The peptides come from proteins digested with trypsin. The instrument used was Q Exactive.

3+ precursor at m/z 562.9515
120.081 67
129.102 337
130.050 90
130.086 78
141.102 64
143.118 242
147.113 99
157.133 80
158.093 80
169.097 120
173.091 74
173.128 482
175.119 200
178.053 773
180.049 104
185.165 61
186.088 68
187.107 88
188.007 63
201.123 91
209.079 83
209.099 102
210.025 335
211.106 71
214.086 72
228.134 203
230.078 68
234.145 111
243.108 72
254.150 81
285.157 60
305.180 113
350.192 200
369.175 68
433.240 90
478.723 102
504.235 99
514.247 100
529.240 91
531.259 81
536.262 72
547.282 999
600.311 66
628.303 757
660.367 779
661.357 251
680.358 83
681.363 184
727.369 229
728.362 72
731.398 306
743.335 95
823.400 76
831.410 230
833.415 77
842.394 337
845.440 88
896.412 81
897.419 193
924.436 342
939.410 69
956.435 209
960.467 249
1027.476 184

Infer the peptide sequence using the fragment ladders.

Converting the precursor at m/z 562.9515 (3+) to neutral mass gives 1685.833 Da.

y series read C-terminus first; origin at water plus a proton (19.018):
y1 147.113: +128.095 = K
y2 234.145: +87.032 = S
y3 305.180: +71.035 = A
y4 433.240: +128.060 = Q
y5 547.282: +114.042 = N
y6 660.367: +113.085 = L/I
y7 731.398: +71.031 = A
y8 845.440: +114.042 = N
y9 960.467: +115.027 = D
Spacing between the final y ion and MH+: 726.37 = a gap (residues unknown)

For the b series, read from the N-terminus and start from a proton (1.007):
b? 628.303: +627.296 = a gap (residues unknown)
b? 727.369: +99.066 = V
b? 842.394: +115.025 = D
b? 956.435: +114.041 = N
b? 1027.476: +71.041 = A

So far the sequence reads <627.296>VDNALNQASK, with masses in place of the unread parts. Any L could be I.

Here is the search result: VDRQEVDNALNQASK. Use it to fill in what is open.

VDRQE weighs 627.298, for the gap of 627.296.
Calculated mass 1685.833 Da; observed 1685.833 Da.

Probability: 99%
Identified fragments:
- y(1)-18, 129.102
- y(1)-17, 130.086
- y(1), 147.113
- internal NA-28, 158.093
- internal NA, 186.088
- a(2), 187.107
- internal LN, 228.134
- internal DN, 230.078
- y(2), 234.145
- internal NQ, 243.108
- y(3), 305.180
- y(4), 433.240
- b(8)^2, 478.723
- b(9)^2, 514.247
- y(5), 547.282
- a(5), 600.311
- b(5), 628.303
- y(6), 660.367
- b(6), 727.369
- y(13)-17^2, 728.362
- y(7), 731.398
- b(7), 842.394
- y(8), 845.440
- b(8)-17, 939.410
- b(8), 956.435
- y(9), 960.467
- b(9), 1027.476